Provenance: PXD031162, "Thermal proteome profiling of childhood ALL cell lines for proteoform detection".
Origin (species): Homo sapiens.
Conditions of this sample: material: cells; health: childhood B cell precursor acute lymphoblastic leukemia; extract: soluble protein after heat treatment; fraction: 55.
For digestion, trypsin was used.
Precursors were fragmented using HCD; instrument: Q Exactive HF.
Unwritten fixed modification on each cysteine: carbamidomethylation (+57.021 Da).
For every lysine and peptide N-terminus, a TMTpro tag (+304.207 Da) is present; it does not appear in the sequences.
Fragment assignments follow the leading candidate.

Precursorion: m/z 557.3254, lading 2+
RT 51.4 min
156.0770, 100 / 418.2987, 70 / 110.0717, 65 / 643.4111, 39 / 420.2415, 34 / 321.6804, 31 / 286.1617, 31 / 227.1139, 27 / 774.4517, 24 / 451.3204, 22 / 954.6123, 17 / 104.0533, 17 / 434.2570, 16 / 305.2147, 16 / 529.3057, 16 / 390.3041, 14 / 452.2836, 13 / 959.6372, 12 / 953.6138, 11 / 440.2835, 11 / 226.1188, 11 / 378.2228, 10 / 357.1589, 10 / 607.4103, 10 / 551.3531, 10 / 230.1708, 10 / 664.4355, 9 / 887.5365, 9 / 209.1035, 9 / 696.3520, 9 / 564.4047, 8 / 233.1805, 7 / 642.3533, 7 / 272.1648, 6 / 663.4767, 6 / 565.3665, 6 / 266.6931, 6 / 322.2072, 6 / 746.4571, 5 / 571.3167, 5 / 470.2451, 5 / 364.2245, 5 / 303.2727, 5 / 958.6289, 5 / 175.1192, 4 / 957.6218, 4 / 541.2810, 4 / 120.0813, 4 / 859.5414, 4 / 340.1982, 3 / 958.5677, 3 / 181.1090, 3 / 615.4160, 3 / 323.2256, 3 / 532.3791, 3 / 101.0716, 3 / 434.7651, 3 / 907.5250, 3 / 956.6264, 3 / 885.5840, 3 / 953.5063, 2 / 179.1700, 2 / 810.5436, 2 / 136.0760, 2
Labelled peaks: 156.0770: y1 | 227.1139: y2 | 340.1982: y3 | 696.3520: y6 | 418.2987: b1 | 643.4111: b3 | 774.4517: b4 | 887.5365: b5 | 958.5677: b6 | 209.1035: y2-H2O | 390.3041: a1 | 615.4160: a3 | 746.4571: a4 | 859.5414: a5 | 226.1188: PQ internal | 357.1589: PQM internal | 470.2451: PQML internal | 541.2810: PQMLA internal | 101.0716: Q immonium | 104.0533: M immonium | 110.0717: H immonium | 305.2147: tag ion
Sequence: LPQMLAH
Confidence: 0.90
Theoretical neutral mass: 1112.6337 Da
Mass error: +2.3 ppm
Species: Homo sapiens
Cleavage: one end was not made by the enzyme
Order not fixed by the main ion series: P2-Q3